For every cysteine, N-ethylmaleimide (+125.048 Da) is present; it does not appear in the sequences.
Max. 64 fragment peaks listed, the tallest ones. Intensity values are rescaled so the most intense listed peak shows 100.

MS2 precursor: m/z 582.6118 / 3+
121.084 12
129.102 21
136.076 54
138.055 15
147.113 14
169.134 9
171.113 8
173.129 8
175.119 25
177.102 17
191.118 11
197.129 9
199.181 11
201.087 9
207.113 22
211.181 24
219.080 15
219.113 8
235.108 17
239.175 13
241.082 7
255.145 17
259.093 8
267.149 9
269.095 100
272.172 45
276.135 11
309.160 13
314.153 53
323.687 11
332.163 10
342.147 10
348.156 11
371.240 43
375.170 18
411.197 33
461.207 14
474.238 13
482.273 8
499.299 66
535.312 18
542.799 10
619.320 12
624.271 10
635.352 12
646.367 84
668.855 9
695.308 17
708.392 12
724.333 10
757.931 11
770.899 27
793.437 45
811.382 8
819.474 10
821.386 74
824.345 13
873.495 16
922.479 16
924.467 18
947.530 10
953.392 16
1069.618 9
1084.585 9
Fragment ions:
175.119 → y1
272.172 → y2
371.240 → y3
499.299 → y4
646.367 → y5
323.687 → y5²⁺
793.437 → y6
922.479 → y7
219.080 → b2
332.163 → b3
461.207 → b4
624.271 → b5
695.308 → b6
824.345 → b7
953.392 → b8
255.145 → y2-NH3
482.273 → y4-NH3
314.153 → b3-H2O
169.134 → internal VP-CO
197.129 → internal VP
201.087 → internal AE
207.113 → internal YA-CO
235.108 → internal YA
241.082 → internal EE-H2O
259.093 → internal EE
276.135 → internal FQ
136.076 → imm Y
Possible identities:
  AM(ox)LEYAEEFFQVPR: very high, 99%
Elemental formula: C80H116N18O24S; Monoisotopic mass: 1744.8131 Da; Cleavages seen: 12 of 13; Protein: Fragile X messenger ribonucleoprotein 1 homolog (Fmr1, Q9NFU0); Residues: 280-293; Species: Drosophila melanogaster; Neutral mass: 1744.814 Da

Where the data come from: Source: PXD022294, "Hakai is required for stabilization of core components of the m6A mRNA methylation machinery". Sampled organism(s): Drosophila melanogaster. Experimental condition: strain: S2R+; material: cells; genotype: control knockdown (lacZ dsRNA). The proteins underwent trypsin digestion. Recorded with HCD fragmentation (instrument: Q Exactive Plus).